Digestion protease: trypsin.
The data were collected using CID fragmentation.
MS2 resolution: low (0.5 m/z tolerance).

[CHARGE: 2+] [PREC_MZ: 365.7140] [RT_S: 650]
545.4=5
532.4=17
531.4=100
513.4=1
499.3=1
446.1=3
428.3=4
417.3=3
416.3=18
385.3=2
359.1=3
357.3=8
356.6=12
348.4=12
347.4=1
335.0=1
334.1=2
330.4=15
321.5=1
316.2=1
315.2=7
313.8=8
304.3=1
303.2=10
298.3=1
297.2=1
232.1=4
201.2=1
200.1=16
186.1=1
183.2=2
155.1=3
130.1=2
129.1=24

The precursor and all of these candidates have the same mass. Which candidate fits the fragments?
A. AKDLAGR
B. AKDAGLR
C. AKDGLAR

A = AKDLAGR.

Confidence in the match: 99%
Peak labels: b2-NH3 at 183.2 | b2 at 200.1 | y2 at 232.1 | y3 at 303.2 | b3 at 315.2 | y6(2+) at 330.4 | p-H2O(2+) at 356.6 | y4 at 416.3 | y4 iso1 at 417.3 | b4 at 428.3 | y5 at 531.4 | y5 iso1 at 532.4